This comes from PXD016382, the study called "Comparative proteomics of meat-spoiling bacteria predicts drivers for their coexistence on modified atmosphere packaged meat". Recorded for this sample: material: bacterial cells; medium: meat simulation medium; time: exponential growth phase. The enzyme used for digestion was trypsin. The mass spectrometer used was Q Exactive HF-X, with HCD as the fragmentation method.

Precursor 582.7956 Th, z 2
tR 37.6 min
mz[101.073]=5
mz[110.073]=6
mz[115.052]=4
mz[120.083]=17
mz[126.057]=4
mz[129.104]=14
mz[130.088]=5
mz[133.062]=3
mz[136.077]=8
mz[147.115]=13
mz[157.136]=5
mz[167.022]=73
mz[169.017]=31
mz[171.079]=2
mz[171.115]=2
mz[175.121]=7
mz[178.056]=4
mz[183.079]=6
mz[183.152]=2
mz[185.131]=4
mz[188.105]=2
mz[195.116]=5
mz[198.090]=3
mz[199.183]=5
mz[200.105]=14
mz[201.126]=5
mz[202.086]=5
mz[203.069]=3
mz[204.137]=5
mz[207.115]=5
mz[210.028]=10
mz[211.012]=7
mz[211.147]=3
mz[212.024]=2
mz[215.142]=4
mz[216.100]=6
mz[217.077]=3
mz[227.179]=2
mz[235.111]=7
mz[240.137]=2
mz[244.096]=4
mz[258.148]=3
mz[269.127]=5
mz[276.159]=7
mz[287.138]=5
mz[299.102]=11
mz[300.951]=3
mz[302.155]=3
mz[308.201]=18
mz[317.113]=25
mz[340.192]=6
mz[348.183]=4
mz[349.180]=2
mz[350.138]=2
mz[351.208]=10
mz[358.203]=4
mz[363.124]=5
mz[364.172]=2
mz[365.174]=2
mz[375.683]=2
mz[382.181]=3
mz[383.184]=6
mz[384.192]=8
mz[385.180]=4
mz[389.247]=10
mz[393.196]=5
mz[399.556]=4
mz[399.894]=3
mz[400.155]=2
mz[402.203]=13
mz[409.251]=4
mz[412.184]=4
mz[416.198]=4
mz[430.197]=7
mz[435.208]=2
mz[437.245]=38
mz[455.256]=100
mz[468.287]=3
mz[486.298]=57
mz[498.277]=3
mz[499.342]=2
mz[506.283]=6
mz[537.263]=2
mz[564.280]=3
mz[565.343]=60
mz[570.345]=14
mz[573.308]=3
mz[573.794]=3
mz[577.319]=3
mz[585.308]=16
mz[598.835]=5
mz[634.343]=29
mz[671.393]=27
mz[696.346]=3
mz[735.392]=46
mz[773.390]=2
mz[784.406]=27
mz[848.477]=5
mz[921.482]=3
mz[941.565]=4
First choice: GGSDITGAIM[+15.9949]AR
Confidence: firm
Competing matches: none found
Formula: C46H81N15O18S
Explained intensity: 22%
Bonds covered: 9 of 11
Neutral mass: 1163.577 Da
Residues whose order the peaks leave open: M10-A11
Peak assignments: {"b2": 115.052, "y1": 175.121, "b3": 202.086, "b4-H2O": 299.102, "b4": 317.113, "y3": 393.196, "a5": 402.203, "b5-H2O": 412.184, "b5": 430.197, "y4": 506.283, "y6-CH4SO": 570.345, "precursor-H2O²⁺": 573.794, "y5": 577.319, "y6": 634.343, "y7-CH4SO": 671.393, "y7": 735.392, "y8": 848.477}